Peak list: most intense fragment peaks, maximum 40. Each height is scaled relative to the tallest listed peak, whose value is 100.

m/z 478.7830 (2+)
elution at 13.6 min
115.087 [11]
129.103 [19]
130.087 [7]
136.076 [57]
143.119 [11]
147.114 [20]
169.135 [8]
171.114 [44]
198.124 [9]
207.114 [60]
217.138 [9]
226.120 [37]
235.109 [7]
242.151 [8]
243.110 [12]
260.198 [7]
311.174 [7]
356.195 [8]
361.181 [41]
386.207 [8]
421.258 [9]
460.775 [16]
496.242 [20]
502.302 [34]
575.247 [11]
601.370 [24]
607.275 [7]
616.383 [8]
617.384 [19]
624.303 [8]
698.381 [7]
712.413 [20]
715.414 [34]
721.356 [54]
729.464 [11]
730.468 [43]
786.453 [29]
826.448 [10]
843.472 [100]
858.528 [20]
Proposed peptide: LGANVNQLK
Conf.: secure, 99%
Lower-ranked matches: none found
Chemical formula: C41H73N13O13 | Theoretical neutral mass: 955.5451 Da | Intensity explained: 43% | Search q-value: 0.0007 | Protein match: Disulfide bond formation protein DsbA (C3Y92_17285, A0A4P6HRN0) | Protein positions: 186-194 | Observed mass: 955.551 Da
Fragment assignments:
115.087 [11] <none>
129.103 [19] <y1-18>
130.087 [7] <y1-17>
136.076 [57] <none>
143.119 [11] <a2>
147.114 [20] <y1>
169.135 [8] <none>
171.114 [44] <b2>
198.124 [9] <none>
207.114 [60] <none>
217.138 [9] <none>
226.120 [37] <none>
235.109 [7] <none>
242.151 [8] <b3>
243.110 [12] <int(GAN)>
260.198 [7] <y2>
311.174 [7] <none>
356.195 [8] <b4>
361.181 [41] <none>
386.207 [8] <none>
421.258 [9] <none>
460.775 [16] <none>
496.242 [20] <none>
502.302 [34] <y4>
575.247 [11] <none>
601.370 [24] <y5>
607.275 [7] <none>
616.383 [8] <none>
617.384 [19] <none>
624.303 [8] <none>
698.381 [7] <y6-17>
712.413 [20] <none>
715.414 [34] <y6>
721.356 [54] <none>
729.464 [11] <none>
730.468 [43] <none>
786.453 [29] <y7>
826.448 [10] <y8-17>
843.472 [100] <y8>
858.528 [20] <none>

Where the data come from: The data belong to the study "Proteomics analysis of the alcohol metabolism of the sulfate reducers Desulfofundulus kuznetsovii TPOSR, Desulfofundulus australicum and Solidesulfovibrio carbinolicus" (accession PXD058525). Conditions of this sample: material: cells; genotype: wild type; treatment: electron donor: ethanol; dose: 20 mM; medium: sulfate basal medium with cobalt and vitamin B12; time: mid-exponential phase. The protease here was trypsin. The mass spectrometer used was Orbitrap Exploris 480, with HCD as the fragmentation method.